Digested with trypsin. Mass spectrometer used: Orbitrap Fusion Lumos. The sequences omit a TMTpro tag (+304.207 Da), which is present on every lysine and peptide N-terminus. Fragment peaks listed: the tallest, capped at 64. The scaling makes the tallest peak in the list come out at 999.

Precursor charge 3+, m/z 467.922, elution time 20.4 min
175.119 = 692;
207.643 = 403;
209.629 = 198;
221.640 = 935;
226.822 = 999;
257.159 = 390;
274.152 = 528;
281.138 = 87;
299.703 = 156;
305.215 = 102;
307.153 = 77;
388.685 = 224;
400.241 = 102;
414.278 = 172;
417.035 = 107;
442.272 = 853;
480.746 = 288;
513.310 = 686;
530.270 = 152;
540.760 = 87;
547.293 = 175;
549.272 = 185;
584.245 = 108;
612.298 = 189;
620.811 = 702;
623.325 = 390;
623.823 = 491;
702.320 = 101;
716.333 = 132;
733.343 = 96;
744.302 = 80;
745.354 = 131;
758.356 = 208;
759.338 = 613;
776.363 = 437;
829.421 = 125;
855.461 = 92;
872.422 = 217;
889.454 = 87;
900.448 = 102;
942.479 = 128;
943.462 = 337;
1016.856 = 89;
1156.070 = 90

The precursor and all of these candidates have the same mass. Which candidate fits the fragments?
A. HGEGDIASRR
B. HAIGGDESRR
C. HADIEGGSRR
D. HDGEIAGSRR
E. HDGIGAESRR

B
Looking at matched b and y ions, we get 5 for A, 13 for B, 8 for C, 5 for D and 8 for E.

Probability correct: 0.99
Fragment ions: 221.64 is b1^2, 442.27 is b1, 175.12 is y1, 513.31 is b2, 759.34 is y7-NH3, 274.15 is y4^2, 776.36 is y7, 257.16 is b2^2, 943.46 is y9-NH3, 480.75 is y9^2, 388.69 is y7^2, 872.42 is y8-NH3, 758.36 is y7-H2O, 209.63 is y3^2, 547.29 is y4, 414.28 is a1, 530.27 is y4-NH3, 942.48 is y9-H2O, 400.24 is y3-H2O, 305.22 is intact tag, 702.32 is y6-NH3, 855.46 is b6, 889.45 is y8